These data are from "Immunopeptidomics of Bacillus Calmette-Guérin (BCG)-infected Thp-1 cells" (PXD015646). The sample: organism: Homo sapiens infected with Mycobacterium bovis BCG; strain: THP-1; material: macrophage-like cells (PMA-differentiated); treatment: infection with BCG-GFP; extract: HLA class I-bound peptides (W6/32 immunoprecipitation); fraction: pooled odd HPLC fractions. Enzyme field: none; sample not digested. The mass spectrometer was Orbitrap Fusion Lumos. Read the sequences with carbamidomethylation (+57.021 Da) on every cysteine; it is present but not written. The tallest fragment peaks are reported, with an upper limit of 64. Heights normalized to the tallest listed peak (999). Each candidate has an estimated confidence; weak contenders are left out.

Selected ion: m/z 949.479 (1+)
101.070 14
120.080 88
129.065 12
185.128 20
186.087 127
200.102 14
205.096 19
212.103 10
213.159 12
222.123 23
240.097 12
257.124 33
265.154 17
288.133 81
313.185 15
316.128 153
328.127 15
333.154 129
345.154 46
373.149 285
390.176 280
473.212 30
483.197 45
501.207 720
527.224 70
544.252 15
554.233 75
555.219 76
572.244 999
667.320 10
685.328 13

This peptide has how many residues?
9 residues.

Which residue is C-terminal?
Phenylalanine (F)

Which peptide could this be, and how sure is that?
(pyro)-QGFGQALVF
How sure: almost certain
Not ruled out: none

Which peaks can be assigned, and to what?
265.15 [y2]; 316.13 [b3]; 373.15 [b4]; 501.21 [b5]; 572.24 [b6]; 685.33 [b7]; 483.20 [b5-H2O]; 554.23 [b6-H2O]; 555.22 [b6-NH3]; 667.32 [b7-H2O]; 288.13 [a3]; 345.15 [a4]; 473.21 [a5]; 544.25 [a6]; 185.13 [int AL]; 186.09 [int GQ]; 200.10 [int QA]; 205.10 [int GF]; 213.16 [int LV]; 257.12 [int GQA]; 313.19 [int QAL]; 333.15 [int FGQ]; 390.18 [int GFGQ]; 101.07 [immonium Q]; 120.08 [immonium F]

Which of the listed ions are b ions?
b3, b4, b5, b6 and b7.